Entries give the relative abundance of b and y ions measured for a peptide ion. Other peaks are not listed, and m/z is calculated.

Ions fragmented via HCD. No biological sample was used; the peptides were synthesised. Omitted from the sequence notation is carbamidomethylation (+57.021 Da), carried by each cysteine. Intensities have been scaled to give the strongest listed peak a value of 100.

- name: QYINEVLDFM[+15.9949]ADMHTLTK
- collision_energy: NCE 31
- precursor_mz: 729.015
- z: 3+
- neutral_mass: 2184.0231
m/z,I(rel),label
147.113,61.9,y1
248.160,52.4,y2
292.129,47.6,b2
361.245,9.5,y3
405.213,14.3,b3
462.292,47.6,y4
532.249,14.3,y9^2
599.351,33.3,y5
605.783,38.1,y10^2
663.297,42.8,y11^2
719.839,61.9,y12^2
730.392,57.1,y6
747.367,9.5,b6
769.373,47.6,y13^2
833.894,9.5,y14^2
845.419,57.1,y7
890.916,14.3,y15^2
916.456,100.0,y8
1063.491,38.1,y9
1210.559,38.1,y10
1325.586,33.3,y11
1438.671,42.8,y12
$$$$

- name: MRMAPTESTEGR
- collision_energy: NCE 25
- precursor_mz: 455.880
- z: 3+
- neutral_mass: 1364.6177
m/z,I(rel),label
175.119,3.0,y1
181.095,4.0,y3^2
210.098,2.0,b3^2
231.619,8.0,y4^2
232.140,22.0,y2
245.617,5.0,b4^2
275.135,6.0,y5^2
288.149,3.0,b2
294.143,17.0,b5^2
339.656,1.0,y6^2
344.667,11.0,b6^2
361.183,31.0,y3
409.188,7.0,b7^2
419.189,4.0,b3
438.707,8.0,y8^2
452.704,3.0,b8^2
462.231,45.0,y4
490.226,71.0,b4
549.263,100.0,y5
678.305,31.0,y6
688.327,29.0,b6
779.353,8.0,y7
817.370,20.0,b7
876.406,1.0,y8
904.402,3.0,b8
$$$$

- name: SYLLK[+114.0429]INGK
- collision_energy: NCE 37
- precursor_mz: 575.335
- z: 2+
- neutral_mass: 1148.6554
m/z,I(rel),label
147.113,9.0,y1
204.134,21.0,y2
251.103,100.0,b2
318.177,57.0,y3
364.187,26.0,b3
393.745,5.0,y6^2
431.261,55.0,y4
450.287,3.0,y7^2
477.271,2.0,b4
673.399,60.0,y5
719.409,1.0,b5
786.483,53.0,y6
899.567,32.0,y7
$$$$

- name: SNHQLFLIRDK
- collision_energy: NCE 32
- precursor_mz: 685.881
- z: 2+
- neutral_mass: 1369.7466
m/z,I(rel),label
147.113,33.0,y1
339.141,50.0,b3
418.241,25.0,y3
467.200,38.0,b4
531.325,20.0,y4
580.284,21.0,b5
585.343,68.0,y9^2
612.828,10.0,b10^2
642.365,6.0,y10^2
644.409,22.0,y5
727.352,11.0,b6
791.477,68.0,y6
840.436,5.0,b7
904.561,100.0,y7
1032.620,70.0,y8
1169.679,8.0,y9
$$$$

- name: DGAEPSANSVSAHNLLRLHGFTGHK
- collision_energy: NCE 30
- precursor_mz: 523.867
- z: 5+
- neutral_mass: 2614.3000
m/z,I(rel),label
147.113,27.3,y1
173.056,63.6,b2
244.093,54.5,b3
284.172,3.9,y2
373.135,42.8,b4
442.241,2.6,y4
470.188,3.9,b5
510.620,20.8,y13^3
534.299,15.6,y14^3
557.220,5.2,b6
563.310,100.0,y15^3
583.333,9.1,y10^2
596.332,46.8,y16^3
625.343,53.2,y17^3
628.257,7.8,b7
639.875,10.4,y11^2
646.331,9.1,y6
663.357,46.8,y18^3
687.036,22.1,y19^3
696.897,23.4,y12^2
716.047,29.9,y20^3
748.398,6.5,y21^3
765.426,15.6,y13^2
800.945,9.1,y14^2
844.461,42.8,y15^2
893.995,3.9,y16^2
$$$$

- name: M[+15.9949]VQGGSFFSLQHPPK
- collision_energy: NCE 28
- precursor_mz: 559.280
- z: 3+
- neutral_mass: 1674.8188
m/z,I(rel),label
147.113,3.0,y1
171.113,1.0,y3^2
239.642,1.0,y4^2
244.166,12.0,y2
247.111,29.0,b2
341.218,100.0,y3
360.214,4.0,y6^2
375.170,16.0,b3
403.730,8.0,y7^2
432.191,3.0,b4
477.264,15.0,y8^2
478.277,14.0,y4
550.798,20.0,y9^2
576.245,4.0,b6
594.314,6.0,y10^2
606.336,13.0,y5
622.825,11.0,y11^2
651.336,62.0,y12^2
668.311,3.0,b12^2
715.365,53.0,y13^2
719.420,14.0,y6
723.313,6.0,b7
764.899,12.0,y14^2
806.452,33.0,y7
953.520,20.0,y8
957.413,2.0,b9
1100.589,4.0,y9
1187.621,2.0,y10
1198.556,2.0,b11
1244.642,2.0,y11
1301.664,4.0,y12
$$$$

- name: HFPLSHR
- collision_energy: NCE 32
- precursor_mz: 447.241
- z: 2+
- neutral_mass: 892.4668
m/z,I(rel),label
175.119,14.0,y1
285.135,48.0,b2
305.177,5.0,y5^2
378.711,1.0,y6^2
382.187,1.0,b3
399.210,3.0,y3
512.294,3.0,y4
609.347,100.0,y5
756.415,16.0,y6
$$$$

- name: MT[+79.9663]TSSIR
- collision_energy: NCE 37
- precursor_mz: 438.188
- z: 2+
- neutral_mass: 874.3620
m/z,I(rel),label
175.119,100.0,y1
288.203,10.0,y2
375.235,27.0,y3
462.267,93.0,y4
563.315,80.0,y5
$$$$

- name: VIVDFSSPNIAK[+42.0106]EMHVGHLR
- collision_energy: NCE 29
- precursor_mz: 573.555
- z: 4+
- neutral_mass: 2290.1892
m/z,I(rel),label
175.119,9.0,y1
213.160,47.0,b2
288.203,5.0,y2
312.228,4.0,b3
359.709,5.0,y6^2
383.538,1.0,y9^3
407.217,4.0,y10^3
425.229,3.0,y7^2
425.262,1.0,y3
427.255,7.0,b4
482.283,22.0,y4
489.751,7.0,y8^2
515.277,62.0,y13^3
544.288,7.0,y14^3
574.803,40.0,y9^2
581.352,15.0,y5
610.322,100.0,y10^2
661.356,3.0,b6
666.864,35.0,y11^2
718.411,16.0,y6
723.885,30.0,y12^2
731.381,1.0,y19^3
748.388,5.0,b7
772.412,78.0,y13^2
815.928,20.0,y14^2
849.451,11.0,y7
859.444,29.0,y15^2
932.978,10.0,y16^2
933.975,6.0,b17^2
959.483,7.0,b9
978.494,13.0,y8
990.491,13.0,y17^2
1148.599,7.0,y9
1219.636,8.0,y10
$$$$